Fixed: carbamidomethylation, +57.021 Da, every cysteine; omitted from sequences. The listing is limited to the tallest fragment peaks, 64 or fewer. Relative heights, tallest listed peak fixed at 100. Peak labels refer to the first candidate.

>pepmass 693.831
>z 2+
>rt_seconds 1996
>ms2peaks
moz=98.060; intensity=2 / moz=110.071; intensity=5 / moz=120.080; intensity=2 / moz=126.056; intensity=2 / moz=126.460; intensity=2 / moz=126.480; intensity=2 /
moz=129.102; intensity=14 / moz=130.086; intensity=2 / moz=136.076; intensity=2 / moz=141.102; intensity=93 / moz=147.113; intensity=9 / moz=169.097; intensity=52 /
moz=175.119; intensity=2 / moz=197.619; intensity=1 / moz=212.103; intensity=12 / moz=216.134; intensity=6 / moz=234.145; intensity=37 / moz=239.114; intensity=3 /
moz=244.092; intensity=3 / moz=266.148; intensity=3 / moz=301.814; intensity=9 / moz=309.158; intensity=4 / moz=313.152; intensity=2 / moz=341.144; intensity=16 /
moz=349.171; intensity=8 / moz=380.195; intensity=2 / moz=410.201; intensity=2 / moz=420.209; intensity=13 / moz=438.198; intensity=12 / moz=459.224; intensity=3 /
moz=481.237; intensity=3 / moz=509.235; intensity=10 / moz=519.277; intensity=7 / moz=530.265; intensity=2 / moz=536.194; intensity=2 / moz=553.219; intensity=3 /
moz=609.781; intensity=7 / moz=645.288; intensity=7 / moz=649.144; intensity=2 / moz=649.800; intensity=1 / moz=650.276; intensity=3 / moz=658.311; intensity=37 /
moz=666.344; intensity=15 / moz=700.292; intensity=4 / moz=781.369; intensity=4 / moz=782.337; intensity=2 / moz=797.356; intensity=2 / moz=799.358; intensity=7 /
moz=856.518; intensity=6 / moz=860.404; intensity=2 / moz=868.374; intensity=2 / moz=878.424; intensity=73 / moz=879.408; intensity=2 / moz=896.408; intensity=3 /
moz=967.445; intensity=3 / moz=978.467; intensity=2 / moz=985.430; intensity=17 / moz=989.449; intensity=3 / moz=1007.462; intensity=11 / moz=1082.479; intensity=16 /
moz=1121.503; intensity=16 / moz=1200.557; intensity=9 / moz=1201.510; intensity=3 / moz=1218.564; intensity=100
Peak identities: {"147.113": "y1 +K", "234.145": "y2 +S", "349.171": "y3 +D", "420.209": "y4 +A", "519.277": "y5 +V", "666.344": "y6 +F", "781.369": "y7 +D", "878.424": "y8 +P", "1007.462": "y9 +E", "1121.503": "y10 +N", "1218.564": "y11 +P", "609.781": "y11++", "658.311": "y12++ +P", "169.097": "b2 +AP", "266.148": "b3 +P", "380.195": "b4 +N", "509.235": "b5 +E", "868.374": "b8 +PDF", "967.445": "b9 +V", "129.102": "y1-H2O", "130.086": "y1-NH3", "216.134": "y2-H2O", "860.404": "y8-H2O", "989.449": "y9-H2O", "1200.557": "y11-H2O", "649.800": "y12-NH3++", "141.102": "a2", "481.237": "a5", "212.103": "int. PN", "244.092": "int. NE", "309.158": "int. PPN", "341.144": "int. PNE", "438.198": "int. PPNE", "459.224": "int. PDFV", "645.288": "int. PDFVAD", "650.276": "int. PPNEPD", "700.292": "int. PNEPDF", "120.080": "imm F"}
Putative peptide: APPNEPDFVADSK (very high)
Chemical formula: C61H91N15O22
Explained intensity: 86%
Backbone bonds with an ion: 12 of 12
From protein: Mannosyltransferase (SMACR_01154, A0A8S8ZM24)
Residues: 537-549
Species: Sordaria macrospora

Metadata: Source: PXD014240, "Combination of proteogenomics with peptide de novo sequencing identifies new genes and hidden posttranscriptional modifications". Sample origin: Sordaria macrospora. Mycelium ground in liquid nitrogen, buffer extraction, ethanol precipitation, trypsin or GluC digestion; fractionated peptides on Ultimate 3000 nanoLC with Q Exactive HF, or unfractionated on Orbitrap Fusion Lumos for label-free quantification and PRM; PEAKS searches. The sample: strain: R19027 (wild type); genotype: wild type; genome: PRJNA391581; material: mycelium; time: 7 days; medium: BMM liquid medium; method: trypsin digestion, pH 8. Enzymatic digestion was performed using trypsin.